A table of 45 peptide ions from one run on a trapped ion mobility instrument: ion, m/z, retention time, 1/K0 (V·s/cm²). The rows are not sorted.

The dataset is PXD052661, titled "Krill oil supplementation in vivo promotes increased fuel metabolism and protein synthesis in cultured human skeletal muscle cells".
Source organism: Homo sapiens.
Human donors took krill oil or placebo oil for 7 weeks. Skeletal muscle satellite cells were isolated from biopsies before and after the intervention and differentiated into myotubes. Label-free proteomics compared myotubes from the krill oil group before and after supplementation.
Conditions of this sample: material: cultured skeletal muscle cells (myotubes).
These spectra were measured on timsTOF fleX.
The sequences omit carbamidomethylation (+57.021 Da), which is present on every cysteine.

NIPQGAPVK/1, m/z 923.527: 11.5 min, 1/K0 1.268
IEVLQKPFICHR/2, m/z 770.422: 20.2 min, 1/K0 0.965
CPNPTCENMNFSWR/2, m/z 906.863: 28.0 min, 1/K0 0.999
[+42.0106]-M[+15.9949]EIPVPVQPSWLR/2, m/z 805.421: 51.8 min, 1/K0 0.948
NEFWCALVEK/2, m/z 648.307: 36.3 min, 1/K0 0.866
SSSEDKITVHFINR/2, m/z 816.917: 18.5 min, 1/K0 0.980
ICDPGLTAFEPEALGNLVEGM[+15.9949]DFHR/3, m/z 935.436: 50.1 min, 1/K0 1.060
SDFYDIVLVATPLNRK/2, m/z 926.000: 45.0 min, 1/K0 1.113
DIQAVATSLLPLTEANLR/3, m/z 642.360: 55.4 min, 1/K0 0.861
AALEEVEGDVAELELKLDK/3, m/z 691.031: 47.4 min, 1/K0 0.900
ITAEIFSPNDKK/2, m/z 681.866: 19.0 min, 1/K0 0.938
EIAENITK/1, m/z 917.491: 11.8 min, 1/K0 1.272
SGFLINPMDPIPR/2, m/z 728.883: 44.3 min, 1/K0 0.914
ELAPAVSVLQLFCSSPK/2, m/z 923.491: 55.7 min, 1/K0 1.090
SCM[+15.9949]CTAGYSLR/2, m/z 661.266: 12.7 min, 1/K0 0.862
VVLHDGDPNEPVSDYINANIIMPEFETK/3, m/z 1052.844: 47.4 min, 1/K0 1.007
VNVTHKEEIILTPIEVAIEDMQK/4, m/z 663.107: 49.2 min, 1/K0 0.872
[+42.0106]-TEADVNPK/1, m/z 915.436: 11.8 min, 1/K0 1.275
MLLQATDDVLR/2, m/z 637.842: 31.7 min, 1/K0 0.900
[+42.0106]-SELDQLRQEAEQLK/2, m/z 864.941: 38.5 min, 1/K0 1.057
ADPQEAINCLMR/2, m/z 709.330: 31.2 min, 1/K0 0.888
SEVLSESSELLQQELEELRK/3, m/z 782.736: 47.0 min, 1/K0 0.902
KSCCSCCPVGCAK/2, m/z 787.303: 7.5 min, 1/K0 0.921
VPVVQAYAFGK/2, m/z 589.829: 27.1 min, 1/K0 0.856
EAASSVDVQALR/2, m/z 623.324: 19.1 min, 1/K0 0.862
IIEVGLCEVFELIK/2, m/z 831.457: 59.2 min, 1/K0 0.983
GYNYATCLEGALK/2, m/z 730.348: 30.5 min, 1/K0 0.941
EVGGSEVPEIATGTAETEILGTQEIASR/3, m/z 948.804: 43.3 min, 1/K0 1.042
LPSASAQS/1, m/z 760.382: 10.3 min, 1/K0 1.145
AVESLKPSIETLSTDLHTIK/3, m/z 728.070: 32.9 min, 1/K0 0.962
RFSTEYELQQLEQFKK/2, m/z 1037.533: 28.8 min, 1/K0 1.108
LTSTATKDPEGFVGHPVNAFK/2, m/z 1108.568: 22.9 min, 1/K0 1.128
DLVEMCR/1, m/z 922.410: 18.3 min, 1/K0 1.272
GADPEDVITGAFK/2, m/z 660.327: 34.5 min, 1/K0 0.862
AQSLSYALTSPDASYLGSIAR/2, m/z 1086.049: 40.8 min, 1/K0 1.126
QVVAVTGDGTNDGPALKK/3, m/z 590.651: 15.7 min, 1/K0 0.860
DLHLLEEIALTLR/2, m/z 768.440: 57.1 min, 1/K0 0.975
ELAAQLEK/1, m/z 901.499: 13.1 min, 1/K0 1.266
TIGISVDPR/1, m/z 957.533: 21.3 min, 1/K0 1.276
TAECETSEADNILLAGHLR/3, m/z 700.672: 29.2 min, 1/K0 0.895
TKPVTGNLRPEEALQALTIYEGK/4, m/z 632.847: 36.2 min, 1/K0 0.858
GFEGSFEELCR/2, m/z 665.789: 27.7 min, 1/K0 0.882
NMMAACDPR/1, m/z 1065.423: 11.4 min, 1/K0 1.275
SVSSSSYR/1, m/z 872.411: 2.5 min, 1/K0 1.245
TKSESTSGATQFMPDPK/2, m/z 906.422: 16.5 min, 1/K0 1.000